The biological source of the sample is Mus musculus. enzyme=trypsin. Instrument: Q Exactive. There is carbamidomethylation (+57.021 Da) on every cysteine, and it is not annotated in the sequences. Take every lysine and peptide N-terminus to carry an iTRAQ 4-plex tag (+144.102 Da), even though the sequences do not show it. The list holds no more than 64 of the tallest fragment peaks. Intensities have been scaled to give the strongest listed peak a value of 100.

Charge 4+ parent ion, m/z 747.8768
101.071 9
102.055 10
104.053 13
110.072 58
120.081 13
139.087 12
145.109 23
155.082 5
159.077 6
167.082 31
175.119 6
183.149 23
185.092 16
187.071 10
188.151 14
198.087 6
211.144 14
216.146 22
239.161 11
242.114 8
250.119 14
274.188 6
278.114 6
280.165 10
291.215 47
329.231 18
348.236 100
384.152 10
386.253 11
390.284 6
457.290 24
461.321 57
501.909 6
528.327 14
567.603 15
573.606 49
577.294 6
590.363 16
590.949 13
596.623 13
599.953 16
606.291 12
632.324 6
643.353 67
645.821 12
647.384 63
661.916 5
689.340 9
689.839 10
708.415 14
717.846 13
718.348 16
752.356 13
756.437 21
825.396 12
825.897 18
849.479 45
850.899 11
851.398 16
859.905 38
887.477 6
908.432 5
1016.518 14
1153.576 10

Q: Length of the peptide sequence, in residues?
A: Number of residues: 26.

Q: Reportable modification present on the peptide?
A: Yes. The peptide carries the following: phosphorylation on S16.

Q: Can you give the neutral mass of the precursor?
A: 2987.478 Da, from (m/z − 1.00728) × 4.

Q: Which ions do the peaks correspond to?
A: immonium Q at 101.071, immonium E at 102.055, immonium M at 104.053, immonium H at 110.072, whole tag at 145.109, internal TG at 159.077, internal PL-28 at 183.149, internal AD at 187.071, a1 at 188.151, internal PL at 211.144, b1 at 216.146, y1-17 at 274.188, y1 at 291.215, b2 at 329.231, y2 at 348.236, b3 at 386.253, b4 at 457.290, y3 at 461.321, b5 at 528.327, b10^2 at 577.294, y4 at 590.363, b6 at 643.353, b11^2 at 645.821, y5 at 647.384, b12^2 at 689.340, b12^2 M+1 at 689.839, b13^2 at 717.846, b13^2 M+1 at 718.348, b14-18^2 at 752.356, b7 at 756.437, b15^2 at 825.396, b15^2 M+1 at 825.897, y7 at 849.479, b16-98^2 at 859.905, b8 at 887.477, b17-98^2 at 908.432, b9 at 1016.518, b10 at 1153.576

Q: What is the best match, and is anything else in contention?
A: ALGAADLMEHHSGSQS(ph)PLLTTGELGK
Assignment confidence: very likely, 85%
Next best: ALGAADLMEHHSGS(ph)QSPLLTTGELGK [long shot, 15%]

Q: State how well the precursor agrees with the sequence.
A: Theoretical m/z 747.8740; mass error +3.8 ppm.

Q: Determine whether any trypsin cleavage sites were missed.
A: There are none.

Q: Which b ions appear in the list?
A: b1, b2, b3, b4, b5, b6, b7, b8, b9, b10, b11, b12, b13 and b15.